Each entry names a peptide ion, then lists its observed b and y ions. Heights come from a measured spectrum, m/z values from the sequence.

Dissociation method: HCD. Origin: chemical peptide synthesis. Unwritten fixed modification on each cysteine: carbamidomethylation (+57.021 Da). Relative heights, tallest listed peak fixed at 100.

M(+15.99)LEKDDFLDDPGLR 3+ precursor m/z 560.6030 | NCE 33
175.119 5 y1
221.642 10 y4²⁺
261.127 4 b2
279.156 1 y5²⁺
345.224 5 y3
374.663 2 b6²⁺
390.169 4 b3
442.277 100 y4
448.197 2 b7²⁺
557.304 8 y5
633.291 1 b5
672.331 23 y6
748.318 10 b6
785.415 6 y7
895.387 14 b7

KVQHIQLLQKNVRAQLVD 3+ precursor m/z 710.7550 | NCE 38
134.045 42 y1
228.171 11 b2
233.113 26 y2
303.690 11 b5²⁺
356.229 16 b3
367.719 100 b6²⁺
424.261 53 b7²⁺
480.803 11 b8²⁺
493.288 58 b4
606.372 58 b5
642.375 11 y11²⁺
701.394 26 y6
715.436 37 b12²⁺
734.431 47 b6
793.486 11 b13²⁺
800.462 32 y7
829.005 16 b14²⁺
847.515 37 b7
888.018 11 y15²⁺
893.034 63 b15²⁺
914.505 84 y8
949.576 16 b16²⁺
960.599 21 b8
1042.600 58 y9
1170.659 53 y10
1283.743 26 y11
1396.827 16 y12
1524.886 11 y13
1637.970 11 y14

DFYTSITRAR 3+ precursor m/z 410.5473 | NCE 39
175.119 100 y1
246.156 8 y2
263.103 4 b2
308.698 5 y5²⁺
352.214 16 y6²⁺
402.738 30 y7²⁺
484.270 25 y8²⁺
503.305 6 y4
703.421 4 y6
804.469 4 y7

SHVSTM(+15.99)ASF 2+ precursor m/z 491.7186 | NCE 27
166.086 100 y1
225.098 30 b2
253.118 76 y2
324.167 27 b3
365.663 34 b7²⁺
409.179 36 b8²⁺
411.199 10 b4
512.246 11 b5
659.282 68 b6
730.319 91 b7
817.351 47 b8

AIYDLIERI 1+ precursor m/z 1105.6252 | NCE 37
185.128 59 b2
288.203 31 y2
348.192 10 b3
417.246 9 y3
463.219 100 b4
530.330 98 y4
576.303 24 b5
643.414 83 y5
974.531 10 b8

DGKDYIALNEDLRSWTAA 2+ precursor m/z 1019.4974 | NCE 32
301.151 14 b3
416.178 47 b4
579.241 42 b5
674.325 5 b12²⁺
691.352 9 y6
692.325 29 b6
763.362 16 b7
804.436 42 y7
876.446 9 b8
919.463 12 y8
933.473 3 y16²⁺
1048.506 14 y9
1162.549 45 y10
1234.559 5 b11
1275.633 43 y11
1346.670 100 y12
1459.754 26 y13
1622.817 11 y14
1737.844 6 y15

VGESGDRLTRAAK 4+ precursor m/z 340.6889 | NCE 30
147.113 3 y1
157.097 2 b2
218.150 1 y2
289.187 1 y3
358.872 4 y10³⁺
408.264 10 y7²⁺
465.778 2 y8²⁺
494.288 16 y9²⁺
537.804 100 y10²⁺
546.336 2 y5
602.326 3 y11²⁺
659.420 2 y6

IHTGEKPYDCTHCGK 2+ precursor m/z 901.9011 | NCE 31
204.134 3 y2
251.150 99 b2
352.198 31 b3
364.165 43 y3
409.219 5 b4
501.224 16 y4
538.262 25 b5
602.271 8 y5
633.274 7 y10²⁺
666.357 29 b6
720.322 4 b12²⁺
726.306 5 y12²⁺
762.302 30 y6
776.830 53 y13²⁺
800.338 19 b13²⁺
828.848 16 b14²⁺
845.359 62 y14²⁺
877.329 10 y7
926.473 4 b8
1040.392 4 y8
1041.500 17 b9
1137.445 100 y9
1201.531 4 b10
1265.540 28 y10
1302.578 6 b11
1439.637 11 b12
1451.604 32 y12
1552.652 46 y13

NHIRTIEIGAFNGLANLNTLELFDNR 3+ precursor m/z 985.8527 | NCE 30
175.119 29 y1
252.109 34 b2
276.132 8 y4²⁺
289.162 95 y2
404.189 26 y3
432.738 8 b7²⁺
489.280 5 b8²⁺
517.791 34 b9²⁺
551.257 29 y4
553.309 55 b10²⁺
626.844 8 b11²⁺
664.341 45 y5
683.865 24 b12²⁺
712.376 100 b13²⁺
735.426 18 b6
768.918 18 b14²⁺
793.384 53 y6
804.436 11 b15²⁺
852.439 8 y15²⁺
864.469 45 b7
906.468 39 y7
918.000 21 b17²⁺
977.553 55 b8
1007.516 42 y8
1105.611 47 b10
1121.559 68 y9
1234.643 21 y10
1252.680 21 b11
1348.686 42 y11
1419.723 42 y12

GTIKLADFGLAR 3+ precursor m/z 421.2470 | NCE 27
159.076 8 b2
175.119 10 y1
180.124 4 y3²⁺
208.634 2 y4²⁺
246.156 36 y2
282.169 8 y5²⁺
359.240 27 y3
400.255 3 b4
416.262 100 y4
495.790 12 y9²⁺
513.340 9 b5
552.332 6 y10²⁺
563.330 21 y5
584.377 7 b6
678.357 7 y6
699.404 46 b7
749.394 7 y7
862.478 13 y8
903.493 4 b9

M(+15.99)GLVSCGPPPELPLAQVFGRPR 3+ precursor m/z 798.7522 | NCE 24
205.064 6 b2
318.148 28 b3
417.217 14 b4
504.249 4 b5
570.835 2 y10²⁺
627.378 2 y11²⁺
664.279 3 b6
721.301 4 b7
788.952 5 y14²⁺
837.478 44 y15²⁺
865.989 45 y16²⁺
946.004 39 y17²⁺
989.520 100 y18²⁺
1039.054 51 y19²⁺
1095.596 2 y20²⁺
1124.107 1 y21²⁺